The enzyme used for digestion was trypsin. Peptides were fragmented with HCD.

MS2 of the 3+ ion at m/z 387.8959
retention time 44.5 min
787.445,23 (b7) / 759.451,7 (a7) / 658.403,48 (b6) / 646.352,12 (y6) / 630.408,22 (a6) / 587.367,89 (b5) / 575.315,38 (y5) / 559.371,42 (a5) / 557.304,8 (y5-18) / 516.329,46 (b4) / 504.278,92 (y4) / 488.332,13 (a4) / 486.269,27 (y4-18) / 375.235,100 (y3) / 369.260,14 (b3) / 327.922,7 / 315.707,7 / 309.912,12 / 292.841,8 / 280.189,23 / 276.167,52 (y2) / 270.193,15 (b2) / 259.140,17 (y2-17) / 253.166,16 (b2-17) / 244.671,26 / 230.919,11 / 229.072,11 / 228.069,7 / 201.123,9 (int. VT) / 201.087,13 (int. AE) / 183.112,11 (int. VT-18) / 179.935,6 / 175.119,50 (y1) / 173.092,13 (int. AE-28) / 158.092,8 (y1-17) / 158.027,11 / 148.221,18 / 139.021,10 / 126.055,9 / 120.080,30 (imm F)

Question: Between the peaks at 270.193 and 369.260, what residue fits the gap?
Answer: Between the peaks lies a gap of 99.067, matching valine (V), for which the residue mass is 99.068.

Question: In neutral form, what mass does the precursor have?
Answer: Take the m/z, subtract 1.00728, multiply what remains by 3, and you get 1160.666 Da.

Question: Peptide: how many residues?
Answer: 10 residues.

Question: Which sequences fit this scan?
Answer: LRVFAAEVTR
Conf.: 99%

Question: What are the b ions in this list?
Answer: b2, b3, b4, b5, b6 and b7.